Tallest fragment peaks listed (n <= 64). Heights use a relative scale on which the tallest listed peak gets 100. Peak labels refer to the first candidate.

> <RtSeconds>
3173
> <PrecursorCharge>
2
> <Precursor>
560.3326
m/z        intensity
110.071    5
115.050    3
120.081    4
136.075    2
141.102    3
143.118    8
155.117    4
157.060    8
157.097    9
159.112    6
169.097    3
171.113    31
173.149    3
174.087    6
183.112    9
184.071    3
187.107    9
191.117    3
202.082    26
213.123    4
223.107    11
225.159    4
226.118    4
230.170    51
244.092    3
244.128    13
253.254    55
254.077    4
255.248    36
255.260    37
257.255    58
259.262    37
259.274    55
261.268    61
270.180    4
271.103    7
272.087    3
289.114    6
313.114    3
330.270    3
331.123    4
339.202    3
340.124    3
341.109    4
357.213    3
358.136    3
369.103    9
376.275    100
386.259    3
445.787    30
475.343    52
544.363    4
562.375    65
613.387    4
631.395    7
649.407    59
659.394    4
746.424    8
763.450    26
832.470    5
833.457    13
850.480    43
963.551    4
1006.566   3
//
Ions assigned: 376.275 -> y1+ | 562.375 -> y3+ | 649.407 -> y4+ | 475.343 -> y2+ | 230.170 -> intact tag | 850.480 -> y6+ | 171.113 -> b2+ | 763.450 -> y5+ | 202.082 -> internal SN | 244.128 -> internal GVS | 833.457 -> y6-NH3+ | 187.107 -> internal VS | 157.097 -> internal GV | 746.424 -> y5-NH3+ | 143.118 -> a2+ | 631.395 -> y4-H2O+ | 271.103 -> internal SNS-H2O | 289.114 -> internal SNS | 174.087 -> internal SN-CO | 159.112 -> internal VS-CO | 832.470 -> y6-H2O+ | 270.180 -> b3+ | 226.118 -> internal GVS-H2O | 544.363 -> y3-H2O+ | 184.071 -> internal SN-H2O | 357.213 -> b4+ | 169.097 -> internal VS-H2O | 339.202 -> b4-H2O+ | 1006.566 -> y8+
Candidates, best first:
- LGVSNSSVK[TMT6plex], probability 0.99
PTMs: a TMT 6/10/11-plex tag on K9 | Calculated mass: 1118.6498 Da | Explained intensity: 54% | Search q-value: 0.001 | From protein: Malate dehydrogenase (MGAL_10B049307, Q3S892) | Position in protein: 171-179 | Order not fixed by the main ion series: none

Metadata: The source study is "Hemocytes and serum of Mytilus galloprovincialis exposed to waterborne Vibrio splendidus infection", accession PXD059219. Organism(s): Mytilus galloprovincialis. Experimental condition: run type: fraction series; material: hemocytes; tmt mix: 5 control and 5 Vibrio splendidus infected pools; fraction: high pH fraction 4. Enzyme: trypsin. The data come from LTQ Orbitrap Elite.